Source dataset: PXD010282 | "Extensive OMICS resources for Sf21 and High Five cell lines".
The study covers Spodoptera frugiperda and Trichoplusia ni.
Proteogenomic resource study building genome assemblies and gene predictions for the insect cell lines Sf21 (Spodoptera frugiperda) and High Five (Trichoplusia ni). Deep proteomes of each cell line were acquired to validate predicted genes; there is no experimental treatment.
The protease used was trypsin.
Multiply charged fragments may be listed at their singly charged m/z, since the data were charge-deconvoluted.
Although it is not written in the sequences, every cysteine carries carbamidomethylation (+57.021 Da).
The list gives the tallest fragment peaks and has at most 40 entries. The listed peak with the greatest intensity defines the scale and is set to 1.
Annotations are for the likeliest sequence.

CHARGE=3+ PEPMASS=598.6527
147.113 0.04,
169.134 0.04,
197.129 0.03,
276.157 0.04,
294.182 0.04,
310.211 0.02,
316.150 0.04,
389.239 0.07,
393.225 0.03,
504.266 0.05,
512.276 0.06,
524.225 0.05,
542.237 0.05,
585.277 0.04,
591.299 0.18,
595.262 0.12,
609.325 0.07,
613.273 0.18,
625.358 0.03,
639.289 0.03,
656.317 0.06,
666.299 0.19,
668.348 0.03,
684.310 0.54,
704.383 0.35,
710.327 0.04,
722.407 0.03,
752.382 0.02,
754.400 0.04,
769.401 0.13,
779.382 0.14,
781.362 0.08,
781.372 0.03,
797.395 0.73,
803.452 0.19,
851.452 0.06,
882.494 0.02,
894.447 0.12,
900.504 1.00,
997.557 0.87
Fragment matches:
m/z 147.113: y1
m/z 276.157: y2
m/z 389.239: y3
m/z 504.266: y4
m/z 591.299: y5
m/z 704.383: y6
m/z 803.452: y7
m/z 900.504: y8
m/z 997.557: y9
m/z 542.237: b4
m/z 613.273: b5
m/z 684.310: b6
m/z 797.395: b7
m/z 894.447: b8
m/z 393.225: y7-H2O++
m/z 882.494: y8-H2O
m/z 524.225: b4-H2O
m/z 595.262: b5-H2O
m/z 666.299: b6-H2O
m/z 779.382: b7-H2O
m/z 585.277: a5
m/z 656.317: a6
m/z 769.401: a7
m/z 169.134: int(PV-CO)
m/z 197.129: int(PV)
m/z 294.182: int(PPV)
m/z 310.211: int(PVL)
m/z 316.150: int(LSD)
m/z 609.325: int(PPVLSD)
m/z 625.358: int(PVLSDL)
Match: EFQHAALPPVLSDLEK
Reliability: 99%
Runners-up: none close
Modifications: none
Calculated mass: 1792.9359 Da
Precursor error: +0.2 ppm
Observed mass: 1792.936 Da